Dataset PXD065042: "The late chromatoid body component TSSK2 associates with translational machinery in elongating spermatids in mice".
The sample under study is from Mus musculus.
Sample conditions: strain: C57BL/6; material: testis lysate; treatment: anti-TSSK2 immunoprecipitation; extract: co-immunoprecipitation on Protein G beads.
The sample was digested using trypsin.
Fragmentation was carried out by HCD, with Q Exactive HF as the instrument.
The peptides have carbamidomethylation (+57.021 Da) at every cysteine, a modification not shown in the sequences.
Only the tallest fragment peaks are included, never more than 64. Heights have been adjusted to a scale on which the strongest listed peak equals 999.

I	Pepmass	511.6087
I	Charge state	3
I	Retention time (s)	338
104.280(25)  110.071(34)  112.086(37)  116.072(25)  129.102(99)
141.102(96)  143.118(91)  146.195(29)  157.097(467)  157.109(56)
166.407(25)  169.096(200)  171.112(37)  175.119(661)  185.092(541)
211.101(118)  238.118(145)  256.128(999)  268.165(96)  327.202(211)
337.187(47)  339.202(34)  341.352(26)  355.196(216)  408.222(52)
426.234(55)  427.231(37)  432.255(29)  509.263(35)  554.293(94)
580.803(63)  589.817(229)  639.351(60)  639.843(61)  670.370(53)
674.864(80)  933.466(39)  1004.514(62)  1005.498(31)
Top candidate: SPAVASGHRPGAGGRR (prob. 0.90)
Mods: none | Chemical formula: C62H105N27O19 | Calculated monoisotopic mass: 1531.8080 Da | Error: -2.4 ppm | Share of listed intensity explained: 89% | Cleavages seen: 7 of 15 | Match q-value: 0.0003 | Protein: Intracellular hyaluronan-binding protein 4 (Habp4, Q9JKS5) | Location: 74-89 | Species: Mus musculus | Stretches of unproven order: S1-P2, S6-R9, P10-G11, A12-R15
Fragment annotation: 175.119 y1, 670.370 y7, 554.293 y11(2+), 589.817 y12(2+), 639.351 y13(2+), 674.864 y14(2+), 185.092 b2, 256.128 b3, 355.196 b4, 426.234 b5, 509.263 b11(2+), 157.109 y1-H2O, 580.803 y12-H2O(2+), 238.118 b3-H2O, 337.187 b4-H2O, 408.222 b5-H2O, 157.097 a2, 327.202 a4, 141.102 PA-CO internal, 143.118 AV-CO internal, 169.096 PA internal, 171.112 AV internal, 268.165 PAV internal, 339.202 PAVA internal, 110.071 imm H, 112.086 imm R-NH3